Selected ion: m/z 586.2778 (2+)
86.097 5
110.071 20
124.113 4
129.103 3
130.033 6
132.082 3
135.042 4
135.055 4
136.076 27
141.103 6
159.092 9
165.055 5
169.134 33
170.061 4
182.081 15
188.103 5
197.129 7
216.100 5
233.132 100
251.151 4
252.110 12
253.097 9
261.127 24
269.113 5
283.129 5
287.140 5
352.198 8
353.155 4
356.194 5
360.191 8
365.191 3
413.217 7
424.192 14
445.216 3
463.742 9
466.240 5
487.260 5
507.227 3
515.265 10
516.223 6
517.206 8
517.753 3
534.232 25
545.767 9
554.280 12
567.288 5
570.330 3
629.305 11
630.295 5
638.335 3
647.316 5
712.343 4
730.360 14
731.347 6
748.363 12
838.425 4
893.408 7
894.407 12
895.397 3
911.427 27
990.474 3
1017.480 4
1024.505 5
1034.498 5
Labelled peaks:
| m/z | ion |
|---|---|
| 182.08 | y1 |
| 283.13 | y2 |
| 534.23 | y4 |
| 647.32 | y5 |
| 748.36 | y6 |
| 911.43 | y7 |
| 1024.51 | y8 |
| 261.13 | b2 |
| 424.19 | b3 |
| 445.22 | b7++ |
| 990.47 | b8 |
| 516.22 | y4-H2O |
| 517.21 | y4-NH3 |
| 629.31 | y5-H2O |
| 630.30 | y5-NH3 |
| 730.36 | y6-H2O |
| 893.41 | y7-H2O |
| 894.41 | y7-NH3 |
| 197.13 | b2-CH4SO |
| 360.19 | b3-CH4SO |
| 507.23 | b4-H2O |
| 233.13 | a2 |
| 554.28 | precursor-CH4SO++ |
| 188.10 | int(NT-CO) |
| 216.10 | int(NT) |
| 251.15 | int(IH) |
| 252.11 | int(HN) |
| 352.20 | int(TIH) |
| 353.16 | int(HNT) |
| 365.19 | int(IHN) |
| 466.24 | int(TIHN) |
| 515.27 | int(YTIH) |
| 86.10 | imm L/I |
| 110.07 | imm H |
| 136.08 | imm Y |
Peptide candidates:
1. M[+15.9949]LYTIHNTY: firm
Precursor mass error: +2.6 ppm
Intensity explained: 71%
Cleavages seen: 7 of 8
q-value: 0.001
Source protein: rRNA N(6)-adenosine-methyltransferase METTL5 (METTL5, Q9NRN9)
Location: 39-47
Neutral mass: 1170.541 Da

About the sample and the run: The sample material stems from Homo sapiens. The sample: strain: 721.221 B-lymphoblastoid cell line (monoallelic HLA); material: cells; genotype: HLA-B*15:02; treatment: no drug; extract: HLA class I-bound peptides (W6/32 immunoprecipitation, acid elution). Protease digestion: not performed. MS/MS on Orbitrap Fusion, fragmentation by HCD.